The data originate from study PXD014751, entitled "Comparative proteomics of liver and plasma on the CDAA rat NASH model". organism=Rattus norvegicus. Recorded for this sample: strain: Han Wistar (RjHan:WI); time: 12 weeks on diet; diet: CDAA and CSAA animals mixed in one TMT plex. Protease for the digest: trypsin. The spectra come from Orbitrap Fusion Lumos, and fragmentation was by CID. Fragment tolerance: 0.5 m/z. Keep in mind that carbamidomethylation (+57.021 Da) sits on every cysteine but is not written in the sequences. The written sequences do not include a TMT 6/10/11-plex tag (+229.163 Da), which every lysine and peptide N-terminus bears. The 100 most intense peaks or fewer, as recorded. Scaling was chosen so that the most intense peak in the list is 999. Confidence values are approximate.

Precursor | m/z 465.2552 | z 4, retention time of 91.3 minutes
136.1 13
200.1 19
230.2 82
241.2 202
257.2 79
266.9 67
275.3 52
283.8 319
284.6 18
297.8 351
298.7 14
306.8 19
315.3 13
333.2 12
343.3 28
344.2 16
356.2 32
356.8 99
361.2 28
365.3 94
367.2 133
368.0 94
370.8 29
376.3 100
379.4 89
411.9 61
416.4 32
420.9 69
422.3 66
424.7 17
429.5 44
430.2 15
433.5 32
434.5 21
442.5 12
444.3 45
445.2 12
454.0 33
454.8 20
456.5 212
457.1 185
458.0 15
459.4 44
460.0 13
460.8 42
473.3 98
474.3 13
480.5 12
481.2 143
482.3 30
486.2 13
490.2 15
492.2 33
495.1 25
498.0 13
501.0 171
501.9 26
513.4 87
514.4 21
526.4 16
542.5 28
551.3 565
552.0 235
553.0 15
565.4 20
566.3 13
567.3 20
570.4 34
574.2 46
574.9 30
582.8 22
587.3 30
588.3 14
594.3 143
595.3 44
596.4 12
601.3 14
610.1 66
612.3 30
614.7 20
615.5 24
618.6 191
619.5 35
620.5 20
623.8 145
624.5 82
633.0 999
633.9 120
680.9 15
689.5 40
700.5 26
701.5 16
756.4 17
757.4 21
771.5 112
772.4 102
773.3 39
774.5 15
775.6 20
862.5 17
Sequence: HNLYTCEVVHK
P(correct): 99%
Modified residues: only the fixed ones | Elemental formula: C77[13C]8H134N20[15N]2O22S | Calculated mass: 1856.9973 Da | Error: -3.0 ppm | Share of listed intensity explained: 46% | Backbone bonds with an ion: 7 of 10 | Precursor neutral mass: 1856.992 Da | Order not fixed by the main ion series: T5-V8
Peak identities:
  376.3 y1
  513.4 y2
  612.3 y3
  551.3 y7(2+)
  633.0 y8(2+)
  689.5 y9(2+)
  367.2 b1
  481.2 b2
  241.2 b2(2+)
  594.3 b3
  297.8 b3(2+)
  757.4 b4
  379.4 b4(2+)
  501.0 y6(2+) or b6-18(2+)
  623.8 b8(2+) or y8-18(2+)
  482.3 b2 13C
  514.4 y2 13C
  595.3 b3 13C